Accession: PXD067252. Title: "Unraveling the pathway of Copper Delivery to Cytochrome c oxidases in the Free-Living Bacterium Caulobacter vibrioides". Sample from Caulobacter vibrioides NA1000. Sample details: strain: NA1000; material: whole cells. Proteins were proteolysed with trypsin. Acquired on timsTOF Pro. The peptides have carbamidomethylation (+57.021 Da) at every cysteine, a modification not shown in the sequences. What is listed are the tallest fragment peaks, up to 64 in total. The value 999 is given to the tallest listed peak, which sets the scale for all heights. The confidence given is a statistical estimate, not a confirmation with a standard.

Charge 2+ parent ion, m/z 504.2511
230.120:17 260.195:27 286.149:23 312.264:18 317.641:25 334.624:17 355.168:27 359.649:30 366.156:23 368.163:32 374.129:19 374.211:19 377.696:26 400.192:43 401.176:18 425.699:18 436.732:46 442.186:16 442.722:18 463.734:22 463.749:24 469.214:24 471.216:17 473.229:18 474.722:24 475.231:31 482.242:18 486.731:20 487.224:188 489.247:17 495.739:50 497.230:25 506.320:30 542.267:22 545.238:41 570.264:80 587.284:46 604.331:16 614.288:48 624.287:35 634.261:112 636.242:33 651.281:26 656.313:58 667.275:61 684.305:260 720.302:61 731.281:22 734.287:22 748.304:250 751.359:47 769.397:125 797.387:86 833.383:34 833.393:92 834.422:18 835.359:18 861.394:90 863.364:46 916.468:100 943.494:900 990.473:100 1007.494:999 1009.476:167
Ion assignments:
260.20	y2 +IK
286.15	b2 +RE
400.19	b3 +N
487.22	b4 +S
634.26	b5 +M[Oxidation]
317.64	b5^2+
748.30	b6 +N
861.39	b7 +I
833.38	y7-H2O
469.21	b4-H2O
570.26	b5-CH4SO
684.31	b6-CH4SO
731.28	b6-NH3
797.39	b7-CH4SO
833.39	a7
495.74	precursor-NH3^2+
1007.49	precursor
Peptide candidates:
1. RENSM[Oxidation]NIK	0.99
Mods: oxidation on M5
Elemental formula: C39H70N14O15S
Matched intensity: 48%
Bonds covered: 6 of 7
Protein match: Small ribosomal subunit protein uS13 (rpsM, B8H4F6)
Residues: 72-79
Species: Caulobacter vibrioides
Precursor neutral mass: 1006.488 Da